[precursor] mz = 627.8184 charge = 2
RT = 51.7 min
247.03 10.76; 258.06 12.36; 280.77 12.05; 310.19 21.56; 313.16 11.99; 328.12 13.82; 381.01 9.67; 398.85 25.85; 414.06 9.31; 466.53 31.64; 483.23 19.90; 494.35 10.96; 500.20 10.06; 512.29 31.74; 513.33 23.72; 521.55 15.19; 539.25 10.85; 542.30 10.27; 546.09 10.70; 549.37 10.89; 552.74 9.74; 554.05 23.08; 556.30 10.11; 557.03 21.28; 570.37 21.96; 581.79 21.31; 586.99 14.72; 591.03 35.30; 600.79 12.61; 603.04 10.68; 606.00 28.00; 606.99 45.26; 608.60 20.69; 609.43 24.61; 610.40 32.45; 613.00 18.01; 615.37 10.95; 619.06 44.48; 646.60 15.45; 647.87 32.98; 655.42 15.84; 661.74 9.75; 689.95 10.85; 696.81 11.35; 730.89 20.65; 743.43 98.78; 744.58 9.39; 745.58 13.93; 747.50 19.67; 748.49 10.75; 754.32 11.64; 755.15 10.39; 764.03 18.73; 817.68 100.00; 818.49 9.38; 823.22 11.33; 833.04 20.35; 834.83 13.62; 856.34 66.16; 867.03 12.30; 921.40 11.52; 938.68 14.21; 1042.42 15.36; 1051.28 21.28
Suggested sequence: DPDALNPTNLGK
Assignment confidence: very strong
PTMs: none
Chemical formula: C53H87N15O20
Theoretical neutral mass: 1253.6252 Da
Precursor error: -2.3 ppm
Cleavages seen: 6 of 11
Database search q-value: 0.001
Taxon: Eubacterium maltosivorans
Order not fixed by the main ion series: N6-L10, G11-K12
Peak identities: 743.43 = y7+, 856.34 = y8+, 619.06 = parent-H2O++, 512.29 = b5+, 398.85 = b4+, 570.37 = y11++, 1051.28 = b10+, 1042.42 = y10+, 328.12 = b3+, 381.01 = b4-H2O+, 744.58 = y7+ isotope, 414.06 = y4-NH3+

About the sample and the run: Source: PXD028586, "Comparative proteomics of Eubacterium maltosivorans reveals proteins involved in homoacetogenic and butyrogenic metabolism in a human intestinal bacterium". The sample under study is from Eubacterium maltosivorans. Recorded for this sample: material: cells; time: late exponential phase. The protease used was trypsin. Spectra were recorded on LTQ Orbitrap using CID fragmentation. Expect fragment mass errors of up to 0.5 m/z.